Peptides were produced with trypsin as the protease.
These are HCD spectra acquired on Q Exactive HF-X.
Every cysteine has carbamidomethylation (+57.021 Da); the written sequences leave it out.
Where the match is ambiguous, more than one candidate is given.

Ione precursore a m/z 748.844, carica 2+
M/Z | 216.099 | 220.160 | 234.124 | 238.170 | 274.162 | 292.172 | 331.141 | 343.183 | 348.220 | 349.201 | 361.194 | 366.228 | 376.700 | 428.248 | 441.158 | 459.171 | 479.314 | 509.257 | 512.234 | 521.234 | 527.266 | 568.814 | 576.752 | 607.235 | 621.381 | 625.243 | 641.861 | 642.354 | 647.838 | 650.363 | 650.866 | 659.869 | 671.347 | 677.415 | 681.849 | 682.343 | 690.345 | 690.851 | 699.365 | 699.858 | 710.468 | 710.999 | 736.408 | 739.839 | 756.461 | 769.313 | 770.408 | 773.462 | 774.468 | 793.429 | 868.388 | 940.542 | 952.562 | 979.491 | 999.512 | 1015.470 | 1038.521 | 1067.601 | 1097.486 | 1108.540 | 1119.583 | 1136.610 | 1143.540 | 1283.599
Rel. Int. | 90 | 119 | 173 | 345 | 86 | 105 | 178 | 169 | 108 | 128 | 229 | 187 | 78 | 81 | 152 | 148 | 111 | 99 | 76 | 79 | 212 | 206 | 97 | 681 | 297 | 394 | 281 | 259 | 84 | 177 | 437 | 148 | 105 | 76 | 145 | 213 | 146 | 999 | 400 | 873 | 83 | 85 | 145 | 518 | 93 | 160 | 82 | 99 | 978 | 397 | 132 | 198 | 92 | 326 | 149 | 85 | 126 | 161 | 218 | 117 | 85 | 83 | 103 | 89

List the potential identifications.
ER(+6)S(ph)PS(ph)PPTIQSK(+4) [near certain]

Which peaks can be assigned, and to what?
220.16 y2-18
238.17 y2
274.16 b2-18
292.17 b2
348.22 y3-18
349.20 y3-17
361.19 b3-98
366.23 y3
441.16 b3-18
459.17 b3
479.31 y4
625.24 b5-98
677.42 y6
699.86 p-98^2
739.84 p-18^2
756.46 y7-18
774.47 y7
940.54 y9-98
1038.52 y9

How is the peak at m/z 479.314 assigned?
The ion y4 gives the peak at m/z 479.314; it corresponds to the last 4 residues (IQSK), charge 1+.

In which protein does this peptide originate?
Genetic suppressor element 1 (GSE1, Q14687), residues 824 to 835.

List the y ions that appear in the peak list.
y2, y3, y4, y6, y7 and y9.